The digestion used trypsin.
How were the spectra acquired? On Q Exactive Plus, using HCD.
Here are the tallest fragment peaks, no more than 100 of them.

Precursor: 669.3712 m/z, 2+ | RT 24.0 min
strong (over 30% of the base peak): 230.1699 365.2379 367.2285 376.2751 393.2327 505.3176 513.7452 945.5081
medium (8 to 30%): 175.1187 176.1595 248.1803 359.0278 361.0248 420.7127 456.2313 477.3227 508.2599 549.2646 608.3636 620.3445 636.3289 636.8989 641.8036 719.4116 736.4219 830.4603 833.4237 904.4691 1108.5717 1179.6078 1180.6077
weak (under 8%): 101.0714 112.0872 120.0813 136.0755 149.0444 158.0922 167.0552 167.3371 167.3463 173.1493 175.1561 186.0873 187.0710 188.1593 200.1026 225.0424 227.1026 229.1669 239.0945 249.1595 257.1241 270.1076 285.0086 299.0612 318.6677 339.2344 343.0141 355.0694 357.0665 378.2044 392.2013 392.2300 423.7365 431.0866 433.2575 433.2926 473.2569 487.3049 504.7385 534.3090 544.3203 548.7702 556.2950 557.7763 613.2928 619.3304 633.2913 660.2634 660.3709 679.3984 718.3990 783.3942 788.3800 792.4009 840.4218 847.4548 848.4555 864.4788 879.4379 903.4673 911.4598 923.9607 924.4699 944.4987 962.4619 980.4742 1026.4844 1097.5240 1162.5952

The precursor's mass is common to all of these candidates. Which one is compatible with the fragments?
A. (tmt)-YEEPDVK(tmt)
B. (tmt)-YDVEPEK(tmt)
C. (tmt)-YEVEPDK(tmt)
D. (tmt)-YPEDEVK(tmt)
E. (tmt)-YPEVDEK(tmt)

Answer: E
Matched b and y ions stand at 5 for A, 8 for B, 6 for C, 8 for D and 12 for E.

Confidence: confident
Annotation:
- 136.0755: Imm-Y
- 230.1699: whole tag
- 365.2379: a1
- 376.2751: y1
- 393.2327: b1
- 473.2569: y6++
- 487.3049: y2-H2O
- 505.3176: y2
- 619.3304: b3
- 620.3445: y3
- 660.3709: p-H2O++
- 718.3990: b4
- 719.4116: y4
- 833.4237: b5
- 848.4555: y5
- 945.5081: y6
- 962.4619: b6